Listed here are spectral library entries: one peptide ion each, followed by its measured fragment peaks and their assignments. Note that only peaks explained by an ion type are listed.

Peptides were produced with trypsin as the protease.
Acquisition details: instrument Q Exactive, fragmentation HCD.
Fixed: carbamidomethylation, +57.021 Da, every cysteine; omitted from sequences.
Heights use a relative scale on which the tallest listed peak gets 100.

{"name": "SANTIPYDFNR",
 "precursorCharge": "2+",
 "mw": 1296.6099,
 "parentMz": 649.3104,
 "MZ": [120.0812,131.0820,136.0759,159.0770,175.1192,273.1185,356.1566,374.1651,436.2302,469.2414,811.3734,924.4601,1025.5160],
 "intensity": [10.6,2.6,12.4,5.2,18.2,2.7,27.2,11.1,8.1,8.0,100.0,10.1,4.5],
 "label": ["immonium F","a2","immonium Y","b2","y1","b3","b4-18","b4","y3","b5-18","y6","y7","y8"]}
Probability correct: 99%

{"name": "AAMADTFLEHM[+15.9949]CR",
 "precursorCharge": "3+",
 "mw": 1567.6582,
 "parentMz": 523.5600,
 "MZ": [104.0534,110.0718,115.0870,120.0811,143.0818,175.0903,175.1180,187.0712,189.0866,203.0847,217.0819,221.1279,249.1237,270.1086,274.1212,288.1193,318.1121,335.1492,346.1394,364.1510,399.1906,418.1875,419.1615,431.1896,435.1858,472.7221,482.1857,504.7258,546.2404,555.2465,580.7623,604.2500,612.7609,616.2801,619.2437,639.2781,648.2795,681.8042,684.2884,713.7989,748.2852,797.3755,861.3719,944.4373,1008.4371,1109.4835,1160.5096,1224.5046],
 "intensity": [100.0,13.3,76.1,20.2,44.8,44.6,12.5,7.1,5.6,22.2,5.4,8.4,10.3,10.1,15.6,14.5,12.5,10.2,10.2,8.5,5.7,11.6,6.6,12.9,4.9,8.4,17.7,15.9,3.0,51.9,15.1,5.3,33.3,24.9,36.5,9.8,62.7,15.5,29.6,28.7,44.9,23.9,33.9,12.8,14.6,5.9,8.2,5.3],
 "label": ["immonium M","immonium H","a2","immonium F","b2","int. AM-28","y1","int. AD","int. DT-28","int. AM","int. DT","int. TF-28","int. TF","int. ADT-18","b3","int. ADT","int. MAD","y2","int. DTF-18","int. DTF","y6-64(2+)","y3-64","int. MADT","y6(2+)","int. ADTF","y7-64(2+)","y3","y7(2+)","y8-18(2+)","y8(2+)","y9-64(2+)","y9-17(2+)","y9(2+)","y10-64(2+)","y4","y10-18(2+)","y10(2+)","y11-64(2+)","y5-64","y11(2+)","y5","y6-64","y6","y7-64","y7","y8","y9-64","y9"]}
Probability correct: 99%

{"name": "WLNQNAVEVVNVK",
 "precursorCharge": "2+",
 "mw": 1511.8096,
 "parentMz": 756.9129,
 "MZ": [129.1027,147.1131,159.0919,246.1817,272.1761,300.1710,360.2248,397.1875,414.2139,459.2934,541.3011,558.3621,687.4060,709.3437,710.3306,727.3475,786.4758,971.5566,1082.5892,1099.6121,1196.6332,1213.6567,1326.7480],
 "intensity": [12.3,25.5,67.1,10.4,100.0,39.7,32.7,10.3,19.5,30.1,9.7,20.9,43.2,10.2,12.5,15.7,39.1,49.4,13.0,16.7,10.2,53.9,10.0],
 "label": ["y1-18","y1","immonium W","y2","a2","b2","y3","b3-17","b3","y4","y10-18(2+)","y5","y6","b6-18","b6-17","b6","y7","y9","y10-17","y10","y11-17","y11","y12"]}
Probability correct: 99%